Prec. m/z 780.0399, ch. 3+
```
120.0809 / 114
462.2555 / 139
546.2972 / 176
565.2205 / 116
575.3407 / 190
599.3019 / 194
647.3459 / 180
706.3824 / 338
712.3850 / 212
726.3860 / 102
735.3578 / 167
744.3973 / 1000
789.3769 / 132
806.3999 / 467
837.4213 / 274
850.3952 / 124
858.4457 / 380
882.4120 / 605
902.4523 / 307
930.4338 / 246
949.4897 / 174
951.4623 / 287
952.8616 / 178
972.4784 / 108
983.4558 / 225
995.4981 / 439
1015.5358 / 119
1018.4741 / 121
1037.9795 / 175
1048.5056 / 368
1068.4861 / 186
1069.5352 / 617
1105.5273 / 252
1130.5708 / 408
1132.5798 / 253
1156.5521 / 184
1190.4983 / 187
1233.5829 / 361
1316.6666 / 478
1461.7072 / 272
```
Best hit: KIWC[Carbamidomethyl]FAPDTNGPNMMIDVTK (confident, 99%)
Modified residues: carbamidomethylation on C4
Molecular formula: C103H160N26O30S3
Precursor error: +1.0 ppm
Matched intensity: 33%
Bonds covered: 10 of 19
From protein: Elongation factor Tu, chloroplastic (PPAR00522_LOCUS3207, A0A6U0UDS7)
Protein positions: 635-654
Neutral mass: 2337.098 Da
Order not fixed by the main ion series: K1-F5, P7-D8, T9-N10, D17-K20
Annotation:
```
120.0809 / 114 F immonium
462.2555 / 139 y(4)
546.2972 / 176 ?
565.2205 / 116 int WC[Carbamidomethyl]FA
575.3407 / 190 y(5)
599.3019 / 194 ?
647.3459 / 180 ?
706.3824 / 338 y(6)
712.3850 / 212 ?
726.3860 / 102 ?
735.3578 / 167 b(5)
744.3973 / 1000 ?
789.3769 / 132 b(6)-NH3
806.3999 / 467 b(6)
837.4213 / 274 y(7)
850.3952 / 124 ?
858.4457 / 380 ?
882.4120 / 605 ?
902.4523 / 307 ?
930.4338 / 246 b(16)-NH3++
949.4897 / 174 ?
951.4623 / 287 y(8)
952.8616 / 178 ?
972.4784 / 108 ?
983.4558 / 225 ?
995.4981 / 439 ?
1015.5358 / 119 ?
1018.4741 / 121 b(8)
1037.9795 / 175 ?
1048.5056 / 368 y(9)
1068.4861 / 186 ?
1069.5352 / 617 ?
1105.5273 / 252 y(10)
1130.5708 / 408 ?
1132.5798 / 253 ?
1156.5521 / 184 ?
1190.4983 / 187 ?
1233.5829 / 361 b(10)
1316.6666 / 478 ?
1461.7072 / 272 ?
```

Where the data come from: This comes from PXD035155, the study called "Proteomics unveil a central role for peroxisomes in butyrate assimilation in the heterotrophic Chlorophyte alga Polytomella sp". Organism of origin: Polytomella sp. SAG 198.80. The sample: strain: SAG 198.80; material: cells; medium: HBP medium with butyrate (1 gC/L); time: exponential growth phase. The peptides result from digestion with trypsin. Instrument used: Q Exactive HF.